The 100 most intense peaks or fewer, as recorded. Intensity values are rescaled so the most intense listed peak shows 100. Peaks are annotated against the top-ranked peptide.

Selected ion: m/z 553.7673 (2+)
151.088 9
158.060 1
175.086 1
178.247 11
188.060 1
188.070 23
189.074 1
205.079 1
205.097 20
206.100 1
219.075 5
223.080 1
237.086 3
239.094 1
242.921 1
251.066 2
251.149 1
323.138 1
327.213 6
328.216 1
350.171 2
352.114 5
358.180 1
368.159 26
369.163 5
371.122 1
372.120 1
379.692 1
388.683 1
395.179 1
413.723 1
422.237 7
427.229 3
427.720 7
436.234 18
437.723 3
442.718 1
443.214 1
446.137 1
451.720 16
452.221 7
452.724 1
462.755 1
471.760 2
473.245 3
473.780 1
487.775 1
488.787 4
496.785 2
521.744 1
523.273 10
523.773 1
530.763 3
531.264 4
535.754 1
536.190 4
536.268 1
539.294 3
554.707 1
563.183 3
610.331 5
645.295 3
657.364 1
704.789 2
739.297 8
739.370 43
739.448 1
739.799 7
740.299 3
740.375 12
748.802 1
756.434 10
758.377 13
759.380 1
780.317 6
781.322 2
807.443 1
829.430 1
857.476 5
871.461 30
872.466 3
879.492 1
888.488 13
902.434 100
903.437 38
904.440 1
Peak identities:
  205.097 y1
  368.159 y2
  780.317 y6
  327.213 b3
  539.294 b5
  610.331 b6
  739.370 b7
  902.434 b8
  451.720 b8^2+
  442.718 b8-H2O^2+
  206.100 y1 M+1
  328.216 b3 M+1
  369.163 y2 M+1
  452.221 b8^2+ M+1
  452.724 b8^2+ M+2
  781.322 y6 M+1
  903.437 b8 M+1
  904.440 b8 M+2
Call: LGRPDAEYW [confident]
Chemical formula: C51H71N13O15
Calculated mass: 1105.5193 Da
Explained intensity: 51%
Bonds covered: 5 of 8
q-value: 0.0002
Neutral mass: 1105.520 Da
Order not fixed by the main ion series: L1-R3, P4-D5

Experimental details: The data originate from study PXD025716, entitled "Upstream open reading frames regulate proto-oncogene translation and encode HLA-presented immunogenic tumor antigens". Source species: Homo sapiens. Recorded for this sample: material: CD34-enriched hematopoietic progenitor cells from mobilized blood; clinical group: benign (no hematological malignancy); extract: HLA class I peptides (W6/32 immunoaffinity); method: nano-LC-MS/MS, Orbitrap Fusion Lumos, CID, positive. The experiment did not involve protease digestion of the sample. The data were collected using CID fragmentation.